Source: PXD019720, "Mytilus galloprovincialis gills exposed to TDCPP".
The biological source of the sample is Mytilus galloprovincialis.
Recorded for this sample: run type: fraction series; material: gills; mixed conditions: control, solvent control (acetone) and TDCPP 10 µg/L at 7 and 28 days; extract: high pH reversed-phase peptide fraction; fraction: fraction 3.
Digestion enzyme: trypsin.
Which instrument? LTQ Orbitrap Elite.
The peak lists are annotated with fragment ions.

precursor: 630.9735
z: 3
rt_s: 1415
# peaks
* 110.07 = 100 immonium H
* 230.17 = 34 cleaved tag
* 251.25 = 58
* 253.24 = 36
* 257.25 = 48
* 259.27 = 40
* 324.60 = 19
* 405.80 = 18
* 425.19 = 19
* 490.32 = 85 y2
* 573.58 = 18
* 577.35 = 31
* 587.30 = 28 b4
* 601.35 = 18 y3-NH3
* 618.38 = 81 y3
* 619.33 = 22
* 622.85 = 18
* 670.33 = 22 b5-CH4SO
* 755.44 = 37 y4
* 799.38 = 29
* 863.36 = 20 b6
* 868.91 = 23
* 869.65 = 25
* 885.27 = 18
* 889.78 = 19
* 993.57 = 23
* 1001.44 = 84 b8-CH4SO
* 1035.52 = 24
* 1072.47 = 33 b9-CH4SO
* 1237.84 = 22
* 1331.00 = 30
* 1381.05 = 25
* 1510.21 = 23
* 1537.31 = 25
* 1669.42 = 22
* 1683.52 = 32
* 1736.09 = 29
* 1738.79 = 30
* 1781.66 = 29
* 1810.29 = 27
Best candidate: (tmt)-GGENM(ox)ESDAHQNK(tmt)
How sure: highly likely, 90%
Chemical formula: C70[13C]8H125N21[15N]2O29S
Share of listed intensity explained: 41%
Bond coverage: 5 of 12
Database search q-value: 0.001
Taxon: Mytilus galloprovincialis
Order taken from the database: G1-N4, M5-E6, S7-A9, N12-K13